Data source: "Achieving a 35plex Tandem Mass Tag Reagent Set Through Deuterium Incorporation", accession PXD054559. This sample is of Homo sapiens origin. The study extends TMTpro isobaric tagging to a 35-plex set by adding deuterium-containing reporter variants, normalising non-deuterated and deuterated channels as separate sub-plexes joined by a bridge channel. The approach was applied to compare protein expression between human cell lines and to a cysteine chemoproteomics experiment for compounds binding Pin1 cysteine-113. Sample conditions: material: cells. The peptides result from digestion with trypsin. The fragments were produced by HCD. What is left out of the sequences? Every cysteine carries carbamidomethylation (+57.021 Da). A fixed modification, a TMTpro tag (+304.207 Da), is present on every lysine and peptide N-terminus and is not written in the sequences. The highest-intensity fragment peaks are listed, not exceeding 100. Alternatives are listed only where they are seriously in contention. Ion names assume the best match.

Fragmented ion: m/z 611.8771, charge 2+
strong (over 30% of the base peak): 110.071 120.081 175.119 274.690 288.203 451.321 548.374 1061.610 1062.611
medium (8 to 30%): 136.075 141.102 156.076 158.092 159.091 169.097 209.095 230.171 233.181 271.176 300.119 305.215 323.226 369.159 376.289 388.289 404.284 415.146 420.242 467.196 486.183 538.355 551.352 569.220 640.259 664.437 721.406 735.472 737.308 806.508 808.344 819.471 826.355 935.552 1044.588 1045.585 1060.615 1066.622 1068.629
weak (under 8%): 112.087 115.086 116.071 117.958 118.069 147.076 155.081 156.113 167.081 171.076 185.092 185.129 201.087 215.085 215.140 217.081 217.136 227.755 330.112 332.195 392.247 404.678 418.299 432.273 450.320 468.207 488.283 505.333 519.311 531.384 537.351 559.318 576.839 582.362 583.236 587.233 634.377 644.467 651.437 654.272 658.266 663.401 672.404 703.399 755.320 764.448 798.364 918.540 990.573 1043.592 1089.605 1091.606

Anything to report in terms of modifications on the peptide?
Nope.

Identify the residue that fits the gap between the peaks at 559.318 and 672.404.
The peaks are 113.086 apart, matching leucine or isoleucine (L/I) with residue mass 113.084.

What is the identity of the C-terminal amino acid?
Arginine, i.e. R.

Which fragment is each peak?
175.119: y(1), 288.203: y(2), 120.081: Imm-F, 305.215: whole tag, 404.284: b(1), 735.472: b(4), 664.437: b(3), 551.352: b(2), 819.471: y(7), 158.092: y(1)-NH3, 806.508: b(5), 271.176: y(2)-NH3, 376.289: a(1), 935.552: b(6), 112.087: Imm-R-NH3, 559.318: y(5), 672.404: y(6), 332.195: internal-FLA, 488.283: y(4)

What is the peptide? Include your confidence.
- VFLAAELR (0.99)

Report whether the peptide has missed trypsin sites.
Count: 0.